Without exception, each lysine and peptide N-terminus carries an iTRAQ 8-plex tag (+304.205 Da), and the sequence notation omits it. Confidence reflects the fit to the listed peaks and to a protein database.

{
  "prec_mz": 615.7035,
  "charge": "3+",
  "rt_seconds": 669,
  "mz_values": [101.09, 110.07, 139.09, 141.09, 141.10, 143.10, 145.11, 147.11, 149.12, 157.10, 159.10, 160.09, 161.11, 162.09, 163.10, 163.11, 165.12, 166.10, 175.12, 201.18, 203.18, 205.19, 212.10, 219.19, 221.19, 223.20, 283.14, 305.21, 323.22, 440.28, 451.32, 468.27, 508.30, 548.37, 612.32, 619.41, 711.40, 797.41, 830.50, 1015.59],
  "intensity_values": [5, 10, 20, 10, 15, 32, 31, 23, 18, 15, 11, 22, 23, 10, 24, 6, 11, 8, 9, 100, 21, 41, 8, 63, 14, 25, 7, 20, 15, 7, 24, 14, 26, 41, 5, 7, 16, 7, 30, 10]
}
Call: YKDPNAPK
Confidence: confident
Elemental formula: C63[13C]21H137N20[15N]3O22
Matched intensity: 22%
Organism: Acanthochromis polyacanthus
Residues whose order the peaks leave open: K2-D3, P4-N5
Peak annotations: 305.21: intact tag, 440.28: a1, 451.32: y1, 468.27: b1, 508.30: b3²⁺, 548.37: y2, 619.41: y3, 830.50: y5, 1015.59: b3

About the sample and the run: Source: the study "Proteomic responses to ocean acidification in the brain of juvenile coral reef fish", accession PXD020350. Sample origin: Acanthochromis polyacanthus. Recorded for this sample: material: whole brain; time: juvenile, 5 weeks old; extract: protein, tryptic peptides, SCX fractionated; mixed channels: control and elevated CO2 (short-term, long-term, inter-generational) for sensitive and tolerant parental phenotypes. The digestion used trypsin. Instrument of acquisition: Q Exactive HF.